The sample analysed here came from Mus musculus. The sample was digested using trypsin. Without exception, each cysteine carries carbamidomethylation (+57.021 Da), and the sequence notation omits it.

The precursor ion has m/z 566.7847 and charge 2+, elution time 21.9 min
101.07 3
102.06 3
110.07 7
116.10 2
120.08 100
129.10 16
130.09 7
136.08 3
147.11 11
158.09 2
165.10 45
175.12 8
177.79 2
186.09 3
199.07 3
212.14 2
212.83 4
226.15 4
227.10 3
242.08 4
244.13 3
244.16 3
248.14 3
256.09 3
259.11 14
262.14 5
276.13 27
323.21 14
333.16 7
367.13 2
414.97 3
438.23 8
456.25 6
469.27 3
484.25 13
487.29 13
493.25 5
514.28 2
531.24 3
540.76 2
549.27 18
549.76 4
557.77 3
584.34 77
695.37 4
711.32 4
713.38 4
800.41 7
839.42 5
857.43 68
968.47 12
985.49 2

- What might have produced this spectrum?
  {"FQGSEPPKDK": "firm, 99%"}

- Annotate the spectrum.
  Q immonium 101.07, E immonium 102.06, F immonium 120.08, y1-H2O+ 129.10, y1-NH3+ 130.09, y1+ 147.11, int(QG-CO) 158.09, int(QG) 186.09, int(PK) 226.15, int(EP) 227.10, y2-H2O+ 244.13, a2+ 248.14, b2-NH3+ 259.11, y2+ 262.14, b2+ 276.13, int(PPK) 323.21, b3+ 333.16, int(PPKD) 438.23, y9-H2O++ 484.25, y4+ 487.29, y9++ 493.25, precursor-H2O++ 557.77, y5+ 584.34, y6-H2O+ 695.37, y6+ 713.38, y7+ 800.41, y8-H2O+ 839.42, y8+ 857.43, y9-NH3+ 968.47, y9+ 985.49